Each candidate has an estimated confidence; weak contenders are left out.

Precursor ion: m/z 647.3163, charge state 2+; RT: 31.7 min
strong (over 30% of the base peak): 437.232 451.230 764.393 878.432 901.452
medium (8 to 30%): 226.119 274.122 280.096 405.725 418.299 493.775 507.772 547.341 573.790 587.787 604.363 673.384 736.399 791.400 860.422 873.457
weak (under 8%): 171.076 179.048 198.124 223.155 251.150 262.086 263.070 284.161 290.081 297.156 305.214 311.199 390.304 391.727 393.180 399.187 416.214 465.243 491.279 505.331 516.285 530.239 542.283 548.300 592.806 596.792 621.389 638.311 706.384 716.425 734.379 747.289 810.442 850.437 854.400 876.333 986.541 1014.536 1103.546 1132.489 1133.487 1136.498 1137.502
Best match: (tmtpro)-IEGC(cam)HIC(cam)T (99%)
Chemical formula: C47[13C]7H89N13[15N]2O17S2; Calculated monoisotopic mass: 1292.6178 Da; Error: +0.2 ppm; Bond coverage: 7 of 7; Peptide ends: one end was not made by the enzyme
Peak identities:
223.155 → internal-HI-CO
251.150 → internal-HI
262.086 → y2-H2O
274.122 → internal-IC(cam)
280.096 → y2
305.214 → cleaved tag
390.304 → a1
393.180 → y3
418.299 → b1
451.230 → b5++
507.772 → b6++
530.239 → y4
547.341 → b2
587.787 → b7++
604.363 → b3
638.311 → parent-H2O++
736.399 → a4
747.289 → y6
764.393 → b4
873.457 → a5
876.333 → y7
901.452 → b5
986.541 → a6
1014.536 → b6

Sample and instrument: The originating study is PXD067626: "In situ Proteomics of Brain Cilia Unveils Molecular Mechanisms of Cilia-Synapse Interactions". The sample is from Mus musculus. Protease: trypsin. Fragmentation technique: HCD.